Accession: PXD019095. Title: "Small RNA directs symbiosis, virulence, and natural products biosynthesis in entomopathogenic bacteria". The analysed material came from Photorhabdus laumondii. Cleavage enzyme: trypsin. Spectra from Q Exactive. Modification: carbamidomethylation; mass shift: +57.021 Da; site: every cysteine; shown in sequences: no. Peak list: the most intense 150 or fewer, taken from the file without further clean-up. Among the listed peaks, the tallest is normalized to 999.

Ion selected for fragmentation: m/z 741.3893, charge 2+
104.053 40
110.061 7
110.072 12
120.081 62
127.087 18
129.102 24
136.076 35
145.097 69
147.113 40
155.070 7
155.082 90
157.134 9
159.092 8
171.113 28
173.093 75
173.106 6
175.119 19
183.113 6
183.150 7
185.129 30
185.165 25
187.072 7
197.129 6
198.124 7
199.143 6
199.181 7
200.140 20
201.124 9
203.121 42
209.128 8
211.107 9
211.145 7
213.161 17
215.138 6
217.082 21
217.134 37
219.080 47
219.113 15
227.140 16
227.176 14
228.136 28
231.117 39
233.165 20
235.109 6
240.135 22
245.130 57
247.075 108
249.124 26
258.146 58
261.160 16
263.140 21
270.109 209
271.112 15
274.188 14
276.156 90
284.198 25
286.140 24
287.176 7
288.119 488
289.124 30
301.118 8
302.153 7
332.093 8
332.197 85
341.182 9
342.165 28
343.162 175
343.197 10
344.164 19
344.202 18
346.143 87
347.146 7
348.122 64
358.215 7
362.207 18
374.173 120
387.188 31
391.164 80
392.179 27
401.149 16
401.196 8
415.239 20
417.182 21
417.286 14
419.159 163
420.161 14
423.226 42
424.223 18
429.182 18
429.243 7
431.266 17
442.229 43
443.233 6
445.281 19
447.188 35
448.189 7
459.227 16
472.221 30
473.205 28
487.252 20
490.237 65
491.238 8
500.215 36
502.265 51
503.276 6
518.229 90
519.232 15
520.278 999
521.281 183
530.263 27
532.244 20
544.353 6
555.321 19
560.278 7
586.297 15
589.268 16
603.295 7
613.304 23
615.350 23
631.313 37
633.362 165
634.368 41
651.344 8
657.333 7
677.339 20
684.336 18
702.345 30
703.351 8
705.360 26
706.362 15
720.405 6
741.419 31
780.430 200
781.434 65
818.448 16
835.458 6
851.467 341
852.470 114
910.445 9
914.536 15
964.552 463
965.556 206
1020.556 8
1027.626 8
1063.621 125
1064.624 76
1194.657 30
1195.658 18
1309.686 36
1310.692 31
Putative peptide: ATDMVLAFLPFEK (99%)
Molecular formula: C70H108N14O19S | Precursor error: +0.3 ppm | Share of listed intensity explained: 84% | Backbone bonds with an ion: 11 of 12 | Organism: Photorhabdus laumondii | Precursor neutral mass: 1480.764 Da | Order not shown by the fragments: A1-T2
Ions assigned: 520.278 y4; 288.119 b3; 964.552 y8; 851.467 y7; 270.109 b3-18; 965.556 y8 13C; 780.430 y6; 521.281 y4 13C; 633.362 y5; 419.159 b4; 1063.621 y9; 374.173 PFE internal; 852.470 y7 13C; 247.075 DM internal; 155.082 b2-18; 518.229 b5; 276.156 y2; 346.143 DMV internal; 332.197 LAF internal; 391.164 a4; 1064.624 y9 13C; 173.093 b2; 145.097 a2; 781.434 y6 13C; 490.237 a5; 348.122 TDM internal; 120.081 imm F; 258.146 y2-18; 245.130 PF internal; 502.265 y4-18; 219.080 DM-28 internal; 203.121 MV-28 internal; 423.226 y3; 634.368 y5 13C; 147.113 y1; 104.053 imm M; 231.117 MV internal; 217.134 PF-28 internal; 631.313 b6; 500.215 b5-18; 1309.686 y11; 447.188 TDMV internal; 1310.692 y11 13C; 702.345 b7; 289.124 b3 13C; 1194.657 y10; 185.129 LA internal; 284.198 VLA internal; 185.165 VL-28 internal; 129.102 y1-18; 613.304 b6-18; 615.350 y5-18; 217.082 TD internal; 487.252 LPFE internal; 415.239 MVLA internal; 233.165 FL-28 internal; 445.281 LAFL internal; 1195.658 y10 13C; 424.223 y3 13C; 344.202 MVL internal; 684.336 b7-18; 431.266 VLAF internal; 213.161 VL internal; 401.149 b4-18; 261.160 FL internal; 459.227 DMVL internal; 271.112 b3-18 13C; 519.232 b5 13C; 219.113 AF internal; 420.161 b4 13C; 157.134 LA-28 internal; 703.351 b7 13C; 491.238 a5 13C; 448.189 TDMV internal 13C; 429.243 AFLP internal; 183.150 LP-28 internal; 347.146 DMV internal 13C; 211.145 LP internal; 358.215 FLP internal; 503.276 y4-18 13C